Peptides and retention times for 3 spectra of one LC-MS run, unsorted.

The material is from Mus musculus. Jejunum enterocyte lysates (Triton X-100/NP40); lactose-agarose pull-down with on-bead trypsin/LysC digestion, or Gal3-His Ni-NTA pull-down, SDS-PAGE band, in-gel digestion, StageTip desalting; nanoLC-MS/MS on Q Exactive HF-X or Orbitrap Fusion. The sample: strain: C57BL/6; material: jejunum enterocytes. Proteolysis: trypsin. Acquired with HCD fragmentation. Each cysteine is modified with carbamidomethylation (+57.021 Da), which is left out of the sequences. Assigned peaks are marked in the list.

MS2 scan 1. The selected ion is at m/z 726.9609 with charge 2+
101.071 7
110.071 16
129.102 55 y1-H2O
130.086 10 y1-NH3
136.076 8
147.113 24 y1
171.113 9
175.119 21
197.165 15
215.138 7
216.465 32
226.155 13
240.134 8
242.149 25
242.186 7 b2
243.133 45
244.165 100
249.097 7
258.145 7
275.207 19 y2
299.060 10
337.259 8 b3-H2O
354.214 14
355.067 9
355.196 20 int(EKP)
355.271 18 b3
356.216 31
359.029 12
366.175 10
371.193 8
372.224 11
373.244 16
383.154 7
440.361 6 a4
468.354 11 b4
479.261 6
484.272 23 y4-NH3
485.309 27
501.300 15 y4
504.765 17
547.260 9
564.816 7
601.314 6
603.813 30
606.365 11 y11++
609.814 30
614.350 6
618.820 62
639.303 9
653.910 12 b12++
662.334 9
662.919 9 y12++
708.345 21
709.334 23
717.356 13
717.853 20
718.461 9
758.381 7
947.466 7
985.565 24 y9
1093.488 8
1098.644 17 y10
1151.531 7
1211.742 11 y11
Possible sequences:
1. KLILGGLEKPEKK (0.99)
tR = 28.2 min

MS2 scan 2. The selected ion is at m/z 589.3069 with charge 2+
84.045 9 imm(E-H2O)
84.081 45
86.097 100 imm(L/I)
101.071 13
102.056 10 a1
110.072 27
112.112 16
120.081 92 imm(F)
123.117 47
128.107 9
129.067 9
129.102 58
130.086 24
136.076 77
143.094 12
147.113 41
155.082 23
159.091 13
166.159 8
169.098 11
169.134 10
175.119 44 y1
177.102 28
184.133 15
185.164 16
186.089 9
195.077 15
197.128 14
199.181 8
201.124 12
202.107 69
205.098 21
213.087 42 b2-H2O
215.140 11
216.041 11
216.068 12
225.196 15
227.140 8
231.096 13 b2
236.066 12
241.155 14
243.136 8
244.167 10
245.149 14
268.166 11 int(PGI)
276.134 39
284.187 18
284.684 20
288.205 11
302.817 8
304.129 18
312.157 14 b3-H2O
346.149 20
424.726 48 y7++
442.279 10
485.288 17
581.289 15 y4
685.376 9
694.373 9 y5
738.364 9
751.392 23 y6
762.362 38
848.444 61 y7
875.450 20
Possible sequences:
1. ETVPGIFCVR (0.99)
tR = 65.4 min

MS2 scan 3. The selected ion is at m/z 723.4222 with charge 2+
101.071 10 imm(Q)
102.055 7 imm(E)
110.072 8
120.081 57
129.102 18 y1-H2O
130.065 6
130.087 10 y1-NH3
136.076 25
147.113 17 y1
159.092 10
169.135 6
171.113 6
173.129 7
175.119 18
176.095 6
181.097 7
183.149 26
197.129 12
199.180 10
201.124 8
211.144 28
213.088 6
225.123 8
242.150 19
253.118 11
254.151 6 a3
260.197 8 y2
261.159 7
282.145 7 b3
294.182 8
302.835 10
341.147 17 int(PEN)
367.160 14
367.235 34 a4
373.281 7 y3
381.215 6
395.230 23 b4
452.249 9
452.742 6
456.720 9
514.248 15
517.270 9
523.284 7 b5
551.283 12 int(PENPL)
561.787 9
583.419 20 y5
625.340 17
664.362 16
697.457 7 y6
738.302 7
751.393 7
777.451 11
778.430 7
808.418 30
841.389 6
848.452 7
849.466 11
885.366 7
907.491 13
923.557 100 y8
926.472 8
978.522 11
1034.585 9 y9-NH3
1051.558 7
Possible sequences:
1. [Gln->pyro-Glu]-QGLLQPENPLLLK (0.98)
tR = 96.6 min